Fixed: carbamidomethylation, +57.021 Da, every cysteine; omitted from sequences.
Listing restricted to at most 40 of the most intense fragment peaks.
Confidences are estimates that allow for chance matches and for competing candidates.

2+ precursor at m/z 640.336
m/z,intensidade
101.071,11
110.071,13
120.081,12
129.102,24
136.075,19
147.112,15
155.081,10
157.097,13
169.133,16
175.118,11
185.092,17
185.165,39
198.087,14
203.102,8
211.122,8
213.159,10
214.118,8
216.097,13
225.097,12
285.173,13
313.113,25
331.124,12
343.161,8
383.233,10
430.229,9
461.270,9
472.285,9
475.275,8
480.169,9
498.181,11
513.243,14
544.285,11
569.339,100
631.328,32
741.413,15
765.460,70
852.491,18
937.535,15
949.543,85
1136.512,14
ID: QSDPSPVPPISR - confident
Mods: none
Molecular formula: C55H90N16O19
Calculated mass: 1278.6568 Da
Protein: Caspase-8 (LOC116297720, A0A6P8I241)
Residues: 191-202
Matched peaks:
175.118,y1
472.285,y4
569.339,y5
765.460,y7
383.233,y7(2+)
852.491,y8
949.543,y9
475.275,y9(2+)
216.097,b2
331.124,b3
198.087,b2-H2O
313.113,b3-H2O
498.181,b5-NH3
101.071,a1
631.328,parent-H2O(2+)
157.097,internal PS-CO
185.092,internal PS

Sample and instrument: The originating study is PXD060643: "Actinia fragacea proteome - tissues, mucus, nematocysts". Sample origin: Actinia fragacea. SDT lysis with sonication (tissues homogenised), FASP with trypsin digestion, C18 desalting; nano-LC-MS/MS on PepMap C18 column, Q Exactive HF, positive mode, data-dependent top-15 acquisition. Experimental condition: material: nematocysts; extract: SDT buffer protein extract, trypsin digest. Enzymatic digestion was performed using trypsin. Recorded on Q Exactive HF.